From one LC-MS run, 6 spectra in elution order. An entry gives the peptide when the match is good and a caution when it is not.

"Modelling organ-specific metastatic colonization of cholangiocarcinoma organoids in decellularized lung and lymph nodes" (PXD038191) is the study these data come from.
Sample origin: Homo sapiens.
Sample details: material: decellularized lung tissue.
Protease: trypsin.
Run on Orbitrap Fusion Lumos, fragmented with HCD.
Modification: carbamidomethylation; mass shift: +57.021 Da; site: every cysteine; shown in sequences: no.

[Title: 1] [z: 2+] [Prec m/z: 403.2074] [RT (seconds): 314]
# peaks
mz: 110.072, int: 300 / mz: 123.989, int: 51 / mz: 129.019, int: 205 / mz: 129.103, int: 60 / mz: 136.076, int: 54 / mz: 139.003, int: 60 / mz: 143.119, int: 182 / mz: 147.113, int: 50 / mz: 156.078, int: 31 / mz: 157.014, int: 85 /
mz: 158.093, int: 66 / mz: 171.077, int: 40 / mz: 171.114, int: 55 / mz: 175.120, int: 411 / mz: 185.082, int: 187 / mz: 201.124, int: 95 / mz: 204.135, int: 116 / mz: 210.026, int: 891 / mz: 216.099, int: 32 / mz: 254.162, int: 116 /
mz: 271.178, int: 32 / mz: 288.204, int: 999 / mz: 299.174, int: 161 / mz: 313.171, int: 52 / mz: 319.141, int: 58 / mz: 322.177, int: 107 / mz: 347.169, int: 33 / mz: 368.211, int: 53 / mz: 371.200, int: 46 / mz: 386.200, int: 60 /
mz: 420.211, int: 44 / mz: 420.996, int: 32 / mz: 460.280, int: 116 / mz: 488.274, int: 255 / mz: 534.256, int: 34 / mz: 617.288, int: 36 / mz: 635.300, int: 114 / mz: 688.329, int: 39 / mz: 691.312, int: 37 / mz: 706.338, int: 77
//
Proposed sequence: VATNTDGK
Reliability: 0.90
Protein match: Fibrinogen beta chain (FGB, P02675)
Annotation: 143.119 = a2, 204.135 = y2, 635.300 = y6, 706.338 = y7, 386.200 = b4, 129.103 = y1-18, 171.114 = b2, 147.113 = y1, 420.211 = y4, 688.329 = y7-18, 617.288 = y6-18, 534.256 = y5

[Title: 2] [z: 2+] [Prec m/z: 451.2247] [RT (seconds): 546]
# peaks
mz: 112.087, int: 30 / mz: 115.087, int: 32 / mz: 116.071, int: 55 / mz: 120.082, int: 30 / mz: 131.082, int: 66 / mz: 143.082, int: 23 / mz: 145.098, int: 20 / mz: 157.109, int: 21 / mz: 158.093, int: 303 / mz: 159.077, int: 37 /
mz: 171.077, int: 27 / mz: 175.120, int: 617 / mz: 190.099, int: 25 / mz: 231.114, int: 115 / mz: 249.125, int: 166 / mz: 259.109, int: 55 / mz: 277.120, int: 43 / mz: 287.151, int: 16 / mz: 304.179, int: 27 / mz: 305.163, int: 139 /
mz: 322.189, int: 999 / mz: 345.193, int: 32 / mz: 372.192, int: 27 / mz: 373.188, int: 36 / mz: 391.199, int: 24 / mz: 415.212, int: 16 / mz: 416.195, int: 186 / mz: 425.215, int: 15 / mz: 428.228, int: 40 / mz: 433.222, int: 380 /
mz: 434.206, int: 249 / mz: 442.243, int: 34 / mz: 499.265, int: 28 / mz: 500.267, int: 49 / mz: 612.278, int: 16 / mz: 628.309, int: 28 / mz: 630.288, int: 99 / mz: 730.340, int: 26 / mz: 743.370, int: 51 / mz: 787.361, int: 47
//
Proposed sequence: SAISN(deam)HGSK
Reliability: 0.30
Annotation: 630.288 = y6, 131.082 = a2, 743.370 = y7, 428.228 = y4, 159.077 = b2, 372.192 = y7^2, 612.278 = y6-18

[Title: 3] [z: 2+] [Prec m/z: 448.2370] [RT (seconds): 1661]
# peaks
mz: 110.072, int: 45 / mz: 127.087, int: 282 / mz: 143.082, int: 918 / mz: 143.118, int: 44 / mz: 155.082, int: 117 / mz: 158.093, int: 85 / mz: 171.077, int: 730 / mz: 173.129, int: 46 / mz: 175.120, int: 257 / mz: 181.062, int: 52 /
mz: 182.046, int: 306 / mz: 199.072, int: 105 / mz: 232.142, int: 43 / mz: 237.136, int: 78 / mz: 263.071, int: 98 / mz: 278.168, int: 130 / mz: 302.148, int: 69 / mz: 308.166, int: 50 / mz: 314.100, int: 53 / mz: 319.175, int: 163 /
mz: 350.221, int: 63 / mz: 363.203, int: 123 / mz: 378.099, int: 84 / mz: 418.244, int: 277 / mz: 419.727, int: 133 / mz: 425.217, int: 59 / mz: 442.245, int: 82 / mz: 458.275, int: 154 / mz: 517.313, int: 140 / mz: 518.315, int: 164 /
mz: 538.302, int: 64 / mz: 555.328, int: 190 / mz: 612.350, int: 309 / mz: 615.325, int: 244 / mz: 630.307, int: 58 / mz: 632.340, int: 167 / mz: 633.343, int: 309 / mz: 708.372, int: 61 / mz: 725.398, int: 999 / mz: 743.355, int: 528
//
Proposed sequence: GP(ox)P(ox)GPP(ox)GIR
Reliability: 0.35
Other possibilities: GP(ox)P(ox)GPP(ox)GLR, 0.35
Annotation (top candidate): 725.398 = y7, 143.082 = a2, 171.077 = b2, 612.350 = y6, 127.087 = int(GP-28), 175.120 = y1, 555.328 = y5, 458.275 = y4, 419.727 = y8^2, 278.168 = y5^2, 363.203 = y7^2, 155.082 = int(GP), 158.093 = y1-17, 538.302 = y5-17, 708.372 = y7-17

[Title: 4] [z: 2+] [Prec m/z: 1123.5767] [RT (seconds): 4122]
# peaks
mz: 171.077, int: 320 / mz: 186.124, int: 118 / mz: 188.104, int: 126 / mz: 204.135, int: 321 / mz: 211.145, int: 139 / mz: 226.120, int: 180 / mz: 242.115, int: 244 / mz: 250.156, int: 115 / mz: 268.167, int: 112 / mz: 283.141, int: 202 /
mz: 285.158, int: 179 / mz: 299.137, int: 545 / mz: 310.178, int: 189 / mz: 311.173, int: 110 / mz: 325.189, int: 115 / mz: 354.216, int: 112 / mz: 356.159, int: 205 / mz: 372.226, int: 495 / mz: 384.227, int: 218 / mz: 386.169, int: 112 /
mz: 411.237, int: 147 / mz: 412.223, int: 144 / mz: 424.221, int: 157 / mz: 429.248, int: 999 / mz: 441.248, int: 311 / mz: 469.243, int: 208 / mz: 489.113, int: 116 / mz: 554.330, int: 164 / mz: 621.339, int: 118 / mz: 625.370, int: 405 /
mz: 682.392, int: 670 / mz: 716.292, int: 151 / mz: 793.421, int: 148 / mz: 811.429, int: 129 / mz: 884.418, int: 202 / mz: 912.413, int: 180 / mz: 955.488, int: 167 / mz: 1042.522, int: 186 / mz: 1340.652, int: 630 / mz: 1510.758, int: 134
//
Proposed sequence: GPLGP(ox)AGGIGLP(ox)GQSGSEGPVGPAGK
Reliability: 0.70
Annotation: 429.248 = y5, 682.392 = y8, 1340.652 = y15, 299.137 = int(P(ox)GQ), 372.226 = y4, 625.370 = y7, 204.135 = y2, 171.077 = int(GP(ox)), 242.115 = int(GP(ox)A), 469.243 = int(P(ox)AGGIG), 283.141 = int(GPAG), 1042.522 = y12, 226.120 = int(GPA), 285.158 = int(GGIG), 955.488 = y11, 793.421 = b10, 412.223 = y5-17, 211.145 = int(PL), 1510.758 = y17, 811.429 = y9, 186.124 = y2-18, 250.156 = b3-18, 325.189 = b4, 268.167 = b3, 386.169 = int(P(ox)GQS), 354.216 = y4-18, 311.173 = int(GPVG)

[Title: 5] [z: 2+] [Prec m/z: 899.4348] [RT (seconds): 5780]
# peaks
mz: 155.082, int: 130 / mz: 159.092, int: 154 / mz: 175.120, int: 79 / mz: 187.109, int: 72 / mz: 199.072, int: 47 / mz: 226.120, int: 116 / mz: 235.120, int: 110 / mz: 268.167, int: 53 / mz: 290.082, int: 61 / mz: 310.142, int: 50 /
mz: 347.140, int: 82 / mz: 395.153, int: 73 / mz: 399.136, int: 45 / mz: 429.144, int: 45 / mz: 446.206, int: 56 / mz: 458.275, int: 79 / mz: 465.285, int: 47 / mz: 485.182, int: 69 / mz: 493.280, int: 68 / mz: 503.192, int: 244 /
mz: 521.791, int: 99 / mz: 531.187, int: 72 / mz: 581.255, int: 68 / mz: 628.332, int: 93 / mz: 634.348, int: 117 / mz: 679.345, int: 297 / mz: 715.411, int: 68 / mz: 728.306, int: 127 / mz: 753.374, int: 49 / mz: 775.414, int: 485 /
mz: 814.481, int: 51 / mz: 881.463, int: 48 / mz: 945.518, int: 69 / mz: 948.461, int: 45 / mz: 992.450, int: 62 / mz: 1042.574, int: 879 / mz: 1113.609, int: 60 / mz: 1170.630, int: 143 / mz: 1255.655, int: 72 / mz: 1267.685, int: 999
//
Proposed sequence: GDDGWPGAPGLP(ox)GFP(ox)GLR
Reliability: 0.40
Annotation: 1267.685 = y13, 1042.574 = y10, 775.414 = y7, 503.192 = a5, 159.092 = immonium W, 1170.630 = y12, 155.082 = int(PG), 634.348 = y13^2, 226.120 = int(PGA), 521.791 = y10^2, 175.120 = y1, 458.275 = y4, 531.187 = b5, 945.518 = y9, 493.280 = int(PGAPGL), 1113.609 = y11, 268.167 = int(PGL)

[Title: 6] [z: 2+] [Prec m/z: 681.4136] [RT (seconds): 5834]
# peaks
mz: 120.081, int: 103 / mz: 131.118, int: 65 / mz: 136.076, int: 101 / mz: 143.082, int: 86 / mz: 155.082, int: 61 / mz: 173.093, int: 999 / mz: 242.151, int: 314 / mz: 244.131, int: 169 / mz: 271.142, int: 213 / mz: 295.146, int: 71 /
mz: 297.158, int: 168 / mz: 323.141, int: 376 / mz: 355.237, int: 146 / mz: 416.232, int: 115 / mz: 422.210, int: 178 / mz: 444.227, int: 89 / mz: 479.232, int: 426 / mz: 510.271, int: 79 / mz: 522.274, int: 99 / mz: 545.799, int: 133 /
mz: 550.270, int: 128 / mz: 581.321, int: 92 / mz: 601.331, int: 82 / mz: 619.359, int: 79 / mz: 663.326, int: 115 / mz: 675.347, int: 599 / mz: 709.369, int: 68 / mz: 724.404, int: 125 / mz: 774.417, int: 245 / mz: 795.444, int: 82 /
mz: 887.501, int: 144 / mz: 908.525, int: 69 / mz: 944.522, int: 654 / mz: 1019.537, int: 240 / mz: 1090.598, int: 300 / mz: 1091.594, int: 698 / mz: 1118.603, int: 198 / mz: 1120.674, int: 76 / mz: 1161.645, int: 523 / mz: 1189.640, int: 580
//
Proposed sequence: LQLVLAPLHSLAS
Reliability: 0.80
Annotation: 242.151 = b2, 355.237 = b3, 724.404 = y7, 795.444 = y8, 1120.674 = y11, 908.525 = y9